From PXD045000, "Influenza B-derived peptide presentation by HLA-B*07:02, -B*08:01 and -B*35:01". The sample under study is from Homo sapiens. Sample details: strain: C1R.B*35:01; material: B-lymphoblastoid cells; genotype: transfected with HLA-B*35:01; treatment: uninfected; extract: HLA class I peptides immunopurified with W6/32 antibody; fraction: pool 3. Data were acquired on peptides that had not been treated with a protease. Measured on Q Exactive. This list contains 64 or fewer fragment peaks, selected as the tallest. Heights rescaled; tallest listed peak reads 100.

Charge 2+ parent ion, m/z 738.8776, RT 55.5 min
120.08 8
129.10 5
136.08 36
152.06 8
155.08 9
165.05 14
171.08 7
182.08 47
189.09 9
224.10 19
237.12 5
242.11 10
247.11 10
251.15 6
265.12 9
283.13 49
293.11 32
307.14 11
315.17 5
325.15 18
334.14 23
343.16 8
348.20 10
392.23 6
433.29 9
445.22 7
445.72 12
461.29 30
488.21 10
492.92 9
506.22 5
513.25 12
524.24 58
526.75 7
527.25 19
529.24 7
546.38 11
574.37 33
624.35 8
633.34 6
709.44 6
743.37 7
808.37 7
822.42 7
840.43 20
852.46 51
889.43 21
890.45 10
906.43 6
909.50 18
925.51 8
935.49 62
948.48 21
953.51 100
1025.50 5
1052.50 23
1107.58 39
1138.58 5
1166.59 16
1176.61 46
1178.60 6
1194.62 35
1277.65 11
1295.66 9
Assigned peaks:
ion	m/z
immonium Y	136.08
internal PG	155.08
internal ST-H2O	171.08
y1	182.08
internal ST	189.09
internal PGS-H2O	224.10
internal PGS	242.11
internal LH	251.15
y2-H2O	265.12
y2	283.13
internal TPGS	343.16
internal PLH	348.20
a4	433.29
b4	461.29
y5-H2O	506.22
y5	524.24
internal HLYD	529.24
a5	546.38
b5	574.37
b7	852.46
b8-H2O	935.49
b8	953.51
b10	1107.58
b11-H2O	1176.61
b11	1194.62
b12-H2O	1277.65
b12	1295.66
Likeliest peptide: LPLHLYDTPGSTY (98%)
PTMs: none
Chemical formula: C69H101N15O21
Error: +7.4 ppm
Cleavages seen: 7 of 12
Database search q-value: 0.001
Protein: E3 ubiquitin-protein ligase HECTD1 (HECTD1, Q9ULT8)
Taxon: Homo sapiens